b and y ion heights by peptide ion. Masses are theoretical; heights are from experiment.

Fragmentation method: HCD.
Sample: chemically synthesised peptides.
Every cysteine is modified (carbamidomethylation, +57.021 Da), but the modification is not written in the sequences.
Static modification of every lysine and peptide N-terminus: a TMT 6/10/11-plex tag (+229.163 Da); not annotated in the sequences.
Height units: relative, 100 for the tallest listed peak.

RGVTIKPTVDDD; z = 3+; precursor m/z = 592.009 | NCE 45
	134.045 <51> [y(1)]
	193.639 <12> [b(1)^2]
	222.150 <16> [b(2)^2]
	249.072 <43> [y(2)]
	322.208 <30> [b(4)^2]
	364.099 <11> [y(3)]
	378.750 <10> [b(5)^2]
	443.293 <13> [b(2)]
	542.361 <16> [b(3)]
	557.379 <100> [b(6)^2]
	605.905 <10> [b(7)^2]
	643.409 <40> [b(4)]
	656.429 <17> [b(8)^2]
	661.268 <10> [y(6)]
	756.493 <47> [b(5)]
	763.477 <9> [b(10)^2]

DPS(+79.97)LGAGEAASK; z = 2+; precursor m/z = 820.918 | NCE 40
	345.197 <100> [b(1)]
	376.276 <23> [y(1)]
	442.250 <4> [b(2)]
	463.308 <22> [y(2)]
	534.345 <17> [y(3)]
	605.382 <17> [y(4)]
	734.425 <4> [y(5)]
	791.446 <10> [y(6)]
	862.483 <5> [y(7)]
	919.505 <11> [y(8)]
	1032.589 <4> [y(9)]

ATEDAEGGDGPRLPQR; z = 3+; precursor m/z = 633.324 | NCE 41
	175.119 <35> [y(1)]
	301.207 <12> [b(1)]
	303.178 <2> [y(2)]
	383.738 <3> [y(6)^2]
	400.230 <31> [y(3)]
	402.255 <8> [b(2)]
	412.248 <100> [y(7)^2]
	513.314 <16> [y(4)]
	526.783 <9> [y(10)^2]
	531.298 <12> [b(3)]
	626.823 <15> [y(12)^2]
	646.325 <57> [b(4)]
	684.337 <3> [y(13)^2]
	693.328 <6> [b(12)^2]
	717.362 <20> [b(5)]
	748.858 <1> [y(14)^2]
	749.870 <1> [b(13)^2]
	799.382 <3> [y(15)^2]
	823.490 <5> [y(7)]
	846.404 <8> [b(6)]
	862.426 <5> [b(15)^2]
	903.426 <3> [b(7)]
	960.447 <3> [b(8)]
	1075.474 <13> [b(9)]
	1132.496 <2> [b(10)]

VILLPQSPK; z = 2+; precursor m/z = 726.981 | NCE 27
	329.239 <27> [b(1)]
	376.276 <2> [y(1)]
	393.240 <2> [y(5)^2]
	442.323 <23> [b(2)]
	449.782 <1> [y(6)^2]
	473.328 <24> [y(2)]
	555.407 <38> [b(3)]
	560.361 <9> [y(3)]
	668.491 <89> [b(4)]
	688.419 <3> [y(4)]
	785.472 <100> [y(5)]
	893.602 <3> [b(6)]
	898.556 <14> [y(6)]
	980.634 <7> [b(7)]
	1011.640 <9> [y(7)]
	1124.724 <9> [y(8)]